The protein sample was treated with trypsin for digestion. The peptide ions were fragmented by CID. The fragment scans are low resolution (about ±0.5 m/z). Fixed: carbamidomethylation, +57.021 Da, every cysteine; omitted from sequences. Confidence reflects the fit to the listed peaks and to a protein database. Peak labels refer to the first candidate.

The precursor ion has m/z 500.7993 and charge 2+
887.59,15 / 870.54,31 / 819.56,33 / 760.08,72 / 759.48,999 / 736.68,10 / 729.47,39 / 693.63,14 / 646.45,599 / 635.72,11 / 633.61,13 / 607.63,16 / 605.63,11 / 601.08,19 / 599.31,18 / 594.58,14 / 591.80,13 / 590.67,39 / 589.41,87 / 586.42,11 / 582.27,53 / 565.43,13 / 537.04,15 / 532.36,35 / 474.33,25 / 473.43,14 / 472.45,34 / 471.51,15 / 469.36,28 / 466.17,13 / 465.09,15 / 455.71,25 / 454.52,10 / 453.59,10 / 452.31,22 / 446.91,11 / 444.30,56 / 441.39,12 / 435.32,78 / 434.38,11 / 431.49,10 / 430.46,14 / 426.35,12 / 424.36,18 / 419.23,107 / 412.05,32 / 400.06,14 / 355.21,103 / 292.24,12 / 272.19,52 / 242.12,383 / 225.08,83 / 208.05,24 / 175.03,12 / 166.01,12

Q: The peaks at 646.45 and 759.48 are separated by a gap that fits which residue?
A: The separation is 113.03, consistent with leucine or isoleucine (L/I) at residue mass 113.08.

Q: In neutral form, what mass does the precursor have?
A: That works out to 999.584 Da: (m/z − 1.00728) × 2.

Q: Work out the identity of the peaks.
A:
  225.08 b2-NH3
  242.12 b2
  272.19 y2
  355.21 b3
  419.23 y3
  444.30 y8²⁺
  452.31 b5-NH3
  469.36 b5
  532.36 y4
  582.27 b6
  589.41 y5
  646.45 y6
  729.47 b7
  759.48 y7
  870.54 y8-NH3

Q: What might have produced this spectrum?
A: IQIGGLFPR
Confidence: 0.99

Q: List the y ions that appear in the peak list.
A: y2, y3, y4, y5, y6, y7 and y8.